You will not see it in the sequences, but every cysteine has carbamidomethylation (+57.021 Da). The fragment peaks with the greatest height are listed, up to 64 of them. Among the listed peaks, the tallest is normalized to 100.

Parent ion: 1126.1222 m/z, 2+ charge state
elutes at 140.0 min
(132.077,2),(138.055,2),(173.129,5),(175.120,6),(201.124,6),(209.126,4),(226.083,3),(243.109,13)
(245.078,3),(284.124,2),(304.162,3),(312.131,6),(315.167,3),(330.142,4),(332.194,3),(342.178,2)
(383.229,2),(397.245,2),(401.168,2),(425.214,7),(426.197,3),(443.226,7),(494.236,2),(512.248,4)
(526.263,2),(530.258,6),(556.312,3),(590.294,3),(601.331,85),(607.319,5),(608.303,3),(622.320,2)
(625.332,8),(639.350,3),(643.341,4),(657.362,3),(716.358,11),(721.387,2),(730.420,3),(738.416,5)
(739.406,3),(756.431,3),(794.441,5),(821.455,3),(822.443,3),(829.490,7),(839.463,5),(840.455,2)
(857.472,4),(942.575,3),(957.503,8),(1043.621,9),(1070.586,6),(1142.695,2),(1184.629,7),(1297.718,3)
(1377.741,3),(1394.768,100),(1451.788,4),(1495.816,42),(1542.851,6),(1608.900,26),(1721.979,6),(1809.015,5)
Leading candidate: TVNQSLLTPLNLQIDPSIQ(+0.98)R, probability 0.99
Mods: deamidation on Q19
Chemical formula: C98H167N27O33
Precursor error: +3.5 ppm
Protein's organism: Homo sapiens
Assignments:
- a(2)+, 173.129
- y(1)+, 175.120
- b(2)+, 201.124
- NQ internal, 243.109
- y(2)+, 304.162
- NQS-H2O internal, 312.131
- b(3)+, 315.167
- NQS internal, 330.142
- VNQ internal, 342.178
- b(4)-H2O+, 425.214
- b(4)-NH3+, 426.197
- b(4)+, 443.226
- b(5)-H2O+, 512.248
- b(5)+, 530.258
- y(5)+, 601.331
- b(6)-H2O+, 625.332
- b(6)+, 643.341
- y(6)+, 716.358
- b(7)-H2O+, 738.416
- b(7)-NH3+, 739.406
- b(7)+, 756.431
- b(8)-H2O+, 839.463
- b(8)-NH3+, 840.455
- b(8)+, 857.472
- y(8)+, 957.503
- y(9)+, 1070.586
- y(10)+, 1184.629
- y(11)+, 1297.718
- y(12)-NH3+, 1377.741
- y(12)+, 1394.768
- y(13)+, 1495.816
- y(14)+, 1608.900
- y(15)+, 1721.979
- y(16)+, 1809.015

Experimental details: The biological material was derived from Homo sapiens. Fragmentation type: HCD.